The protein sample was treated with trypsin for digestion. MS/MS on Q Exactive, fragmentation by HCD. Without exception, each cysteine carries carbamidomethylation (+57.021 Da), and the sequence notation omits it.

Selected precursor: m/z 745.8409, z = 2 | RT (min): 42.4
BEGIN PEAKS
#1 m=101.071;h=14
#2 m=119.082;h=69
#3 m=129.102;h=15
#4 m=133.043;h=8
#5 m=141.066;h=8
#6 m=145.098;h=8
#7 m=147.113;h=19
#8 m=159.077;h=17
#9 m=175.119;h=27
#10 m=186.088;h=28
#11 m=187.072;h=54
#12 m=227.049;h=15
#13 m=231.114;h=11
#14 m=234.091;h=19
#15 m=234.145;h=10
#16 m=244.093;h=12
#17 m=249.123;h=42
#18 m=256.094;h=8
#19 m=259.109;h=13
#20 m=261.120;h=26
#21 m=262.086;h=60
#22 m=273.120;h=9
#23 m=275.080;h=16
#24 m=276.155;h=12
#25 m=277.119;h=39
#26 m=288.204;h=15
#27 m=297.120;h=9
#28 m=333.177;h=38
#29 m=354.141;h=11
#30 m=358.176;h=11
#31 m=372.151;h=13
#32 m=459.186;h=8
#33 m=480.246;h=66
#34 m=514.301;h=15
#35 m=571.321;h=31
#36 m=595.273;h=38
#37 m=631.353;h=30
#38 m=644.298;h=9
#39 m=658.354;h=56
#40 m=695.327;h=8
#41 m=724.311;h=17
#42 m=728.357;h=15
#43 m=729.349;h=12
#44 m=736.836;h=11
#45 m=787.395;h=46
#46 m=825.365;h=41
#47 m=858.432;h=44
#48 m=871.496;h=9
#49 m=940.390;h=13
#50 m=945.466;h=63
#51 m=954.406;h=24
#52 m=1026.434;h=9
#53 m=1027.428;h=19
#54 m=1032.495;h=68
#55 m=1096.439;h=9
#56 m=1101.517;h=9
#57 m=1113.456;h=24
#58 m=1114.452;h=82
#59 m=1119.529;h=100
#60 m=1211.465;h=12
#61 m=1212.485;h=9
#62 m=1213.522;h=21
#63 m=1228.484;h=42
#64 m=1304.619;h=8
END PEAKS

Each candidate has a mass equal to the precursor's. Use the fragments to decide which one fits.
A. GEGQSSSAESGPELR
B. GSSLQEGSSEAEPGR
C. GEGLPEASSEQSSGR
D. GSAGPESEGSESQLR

It is A, GEGQSSSAESGPELR.

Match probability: 99%
What each peak is: {"1119.53": "y_11", "1032.50": "y_10", "945.47": "y_9", "658.35": "y_6", "187.07": "b_2", "787.40": "y_7", "858.43": "y_8", "571.32": "y_5", "175.12": "y_1", "159.08": "a_2", "514.30": "y_4", "288.20": "y_2", "101.07": "imm Q", "372.15": "b_4", "244.09": "b_3", "354.14": "b_4-H2O", "736.84": "parent-H2O++", "1101.52": "y_11-H2O", "644.30": "y_13-NH3++", "273.12": "internal GQS", "459.19": "b_5", "1304.62": "y_13"}